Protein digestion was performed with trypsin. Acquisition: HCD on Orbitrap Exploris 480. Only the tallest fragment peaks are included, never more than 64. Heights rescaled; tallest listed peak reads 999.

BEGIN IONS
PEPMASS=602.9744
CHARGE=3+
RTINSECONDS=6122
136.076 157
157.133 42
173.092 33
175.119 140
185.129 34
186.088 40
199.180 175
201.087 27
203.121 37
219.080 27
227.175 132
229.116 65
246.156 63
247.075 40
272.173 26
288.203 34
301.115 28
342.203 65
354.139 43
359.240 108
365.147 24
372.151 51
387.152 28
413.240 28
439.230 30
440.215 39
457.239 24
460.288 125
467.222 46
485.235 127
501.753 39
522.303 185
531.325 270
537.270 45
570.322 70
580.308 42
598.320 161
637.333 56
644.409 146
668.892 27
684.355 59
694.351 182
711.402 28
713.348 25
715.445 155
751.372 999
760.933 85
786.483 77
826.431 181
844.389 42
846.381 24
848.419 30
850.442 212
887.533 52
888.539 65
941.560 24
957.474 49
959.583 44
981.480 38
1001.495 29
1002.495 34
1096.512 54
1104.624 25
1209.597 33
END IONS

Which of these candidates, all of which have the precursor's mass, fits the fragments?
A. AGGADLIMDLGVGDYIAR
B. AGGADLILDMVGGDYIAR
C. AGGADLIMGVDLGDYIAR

AGGADLILDMVGGDYIAR, option B. b and y ion matches: 14 for A, 18 for B and 11 for C.

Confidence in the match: 99%
Fragment matches: imm. Y 136.076; internal IA-CO 157.133; y(1) 175.119; internal IA 185.129; b(3) 186.088; internal DM-CO 219.080; y(2) 246.156; internal DM 247.075; internal GGAD 301.115; internal DLI 342.203; b(5)-H2O 354.139; y(3) 359.240; b(5) 372.151; a(6) 457.239; b(6)-H2O 467.222; b(6) 485.235; y(4) 522.303; a(7) 570.322; b(7)-H2O 580.308; b(7) 598.320; y(5) 637.333; y(6) 694.351; b(8) 711.402; y(7) 751.372; b(9) 826.431; y(8) 850.442; b(10) 957.474; y(9) 981.480; y(10) 1096.512; y(11) 1209.597
Probably mixed in: LLADAEAYATAAIATAIR, 3+, precursor 602.33. Ions: b(2) 227.175; y(2) 288.203; b(4) 413.240; y(4) 460.288; y(5) 531.325; y(6) 644.409; b(7) 684.355; y(7) 715.445; y(8) 786.483; y(9) 887.533